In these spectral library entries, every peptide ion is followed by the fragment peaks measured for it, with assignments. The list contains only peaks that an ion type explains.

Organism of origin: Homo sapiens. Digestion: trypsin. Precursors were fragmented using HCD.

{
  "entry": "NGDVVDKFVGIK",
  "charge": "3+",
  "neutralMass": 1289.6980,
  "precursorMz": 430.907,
  "mz_values": [120.08,129.10,130.09,144.08,147.11,171.15,172.07,187.11,199.14,215.10,244.13,272.12,317.22,337.72,346.23,403.74,416.29,453.28,502.81,560.33,563.35,588.83,691.46,806.48,905.55],
  "intensity_values": [0.826,0.837,0.415,0.139,0.954,0.180,0.183,0.189,0.115,0.176,0.215,0.119,0.802,0.106,0.299,0.821,0.516,1.000,0.395,0.212,0.401,0.298,0.211,0.736,0.318],
  "ann": ["immonium F","y(1)-H2O","y(1)-NH3","a(2)","y(1)","int(VV-CO)","b(2)","int(DV-CO)","int(VV)","int(DV)","int(DK)","int(GDV)","y(3)","y(6)-NH3 2+","y(6) 2+","y(7) 2+","y(4)","y(8) 2+","y(9) 2+","y(10) 2+","y(5)","y(11) 2+","y(6)","y(7)","y(8)"]
}
Match probability: 0.99